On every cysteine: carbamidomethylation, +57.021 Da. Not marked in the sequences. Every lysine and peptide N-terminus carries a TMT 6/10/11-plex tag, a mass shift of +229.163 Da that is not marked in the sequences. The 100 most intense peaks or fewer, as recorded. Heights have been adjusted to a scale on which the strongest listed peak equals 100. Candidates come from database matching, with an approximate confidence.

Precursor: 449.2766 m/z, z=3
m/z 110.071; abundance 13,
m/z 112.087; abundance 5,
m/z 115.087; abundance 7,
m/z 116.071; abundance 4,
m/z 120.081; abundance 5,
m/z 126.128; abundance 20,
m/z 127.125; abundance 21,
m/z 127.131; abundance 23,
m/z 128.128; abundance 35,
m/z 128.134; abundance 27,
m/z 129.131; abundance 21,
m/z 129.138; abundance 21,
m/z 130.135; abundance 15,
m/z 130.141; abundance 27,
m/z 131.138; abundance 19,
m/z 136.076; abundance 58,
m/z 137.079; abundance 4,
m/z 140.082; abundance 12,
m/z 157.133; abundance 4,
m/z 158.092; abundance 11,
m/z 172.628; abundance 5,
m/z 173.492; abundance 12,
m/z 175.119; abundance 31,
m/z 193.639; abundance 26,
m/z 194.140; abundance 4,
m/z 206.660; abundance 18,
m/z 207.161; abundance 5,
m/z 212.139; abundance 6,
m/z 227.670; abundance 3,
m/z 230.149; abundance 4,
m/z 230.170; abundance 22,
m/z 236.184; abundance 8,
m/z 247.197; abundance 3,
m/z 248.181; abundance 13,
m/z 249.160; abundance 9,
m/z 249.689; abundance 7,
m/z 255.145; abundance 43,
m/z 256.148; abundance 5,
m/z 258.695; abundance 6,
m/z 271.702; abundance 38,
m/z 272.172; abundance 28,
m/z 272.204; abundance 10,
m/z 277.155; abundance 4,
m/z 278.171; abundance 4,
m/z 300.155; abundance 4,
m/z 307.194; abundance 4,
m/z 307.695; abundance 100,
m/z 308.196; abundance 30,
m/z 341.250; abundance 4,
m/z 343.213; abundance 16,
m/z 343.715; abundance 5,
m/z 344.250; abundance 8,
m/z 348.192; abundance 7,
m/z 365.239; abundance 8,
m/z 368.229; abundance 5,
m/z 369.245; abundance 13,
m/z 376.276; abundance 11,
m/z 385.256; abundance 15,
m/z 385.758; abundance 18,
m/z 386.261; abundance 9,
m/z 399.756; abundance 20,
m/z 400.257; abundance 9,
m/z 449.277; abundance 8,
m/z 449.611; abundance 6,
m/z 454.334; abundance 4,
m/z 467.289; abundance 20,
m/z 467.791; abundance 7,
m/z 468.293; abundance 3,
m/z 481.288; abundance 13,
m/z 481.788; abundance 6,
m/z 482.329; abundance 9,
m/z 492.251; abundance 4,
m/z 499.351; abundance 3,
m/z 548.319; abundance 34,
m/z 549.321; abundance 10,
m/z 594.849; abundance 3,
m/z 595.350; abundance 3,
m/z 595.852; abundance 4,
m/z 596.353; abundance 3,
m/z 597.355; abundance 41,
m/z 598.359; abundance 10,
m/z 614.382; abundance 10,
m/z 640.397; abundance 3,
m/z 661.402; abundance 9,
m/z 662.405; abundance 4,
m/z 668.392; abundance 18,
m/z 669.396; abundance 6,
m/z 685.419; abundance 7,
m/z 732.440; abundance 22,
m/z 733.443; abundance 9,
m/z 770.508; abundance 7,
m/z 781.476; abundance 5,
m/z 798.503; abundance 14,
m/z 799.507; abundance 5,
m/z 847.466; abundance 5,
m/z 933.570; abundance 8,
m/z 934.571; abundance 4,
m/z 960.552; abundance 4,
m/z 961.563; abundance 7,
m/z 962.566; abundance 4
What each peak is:
175.119,y1+ +R
272.172,y2+ +P
385.256,y3+ +L
548.319,y4+ +Y
661.402,y5+ +L
732.440,y6+ +A
847.466,y7+ +D
960.552,y8+ +I
193.639,b1++ +R
499.351,b2+ +I
614.382,b3+ +D
307.695,b3++
685.419,b4+ +A
343.213,b4++
798.503,b5+ +L
399.756,b5++
961.563,b6+ +Y
481.288,b6++
158.092,y1-NH3+
255.145,y2-NH3+
368.229,y3-NH3+
482.329,b2-NH3+
597.355,b3-NH3+
668.392,b4-NH3+
781.476,b5-NH3+
770.508,a5+
933.570,a6+
449.277,prec+++
249.160,int LY-CO
277.155,int LY
300.155,int IDA
348.192,int ALY
112.087,imm. R-NH3
136.076,imm. Y
230.170,tag ion
126.128,reporter
127.125,reporter
127.131,reporter
128.128,reporter
128.134,reporter
129.131,reporter
129.138,reporter
130.135,reporter
130.141,reporter
131.138,reporter
137.079,imm. Y 13C
194.140,b1++ 13C
256.148,y2-NH3+ 13C
308.196,b3++ 13C
343.715,b4++ 13C
400.257,b5++ 13C
449.611,prec+++ 13C
481.788,b6++ 13C
549.321,y4+ 13C
598.359,b3-NH3+ 13C
662.405,y5+ 13C
669.396,b4-NH3+ 13C
733.443,y6+ 13C
799.507,b5+ 13C
934.571,a6+ 13C
962.566,b6+ 13C
Likeliest peptide: RIDALYLPR (confidence 99%)
Modifications: only the fixed ones | Elemental formula: C59[13C]4H105N16[15N]O15 | Mass error: -0.1 ppm | Intensity explained: 75% | Observed mass: 1344.808 Da

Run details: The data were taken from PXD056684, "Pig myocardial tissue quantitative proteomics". The sample was taken from Sus scrofa domesticus. The sample: strain: Large White; material: myocardial tissue. The protease here was trypsin. Mass spectrometer: Orbitrap Fusion. Fragmentation method: HCD.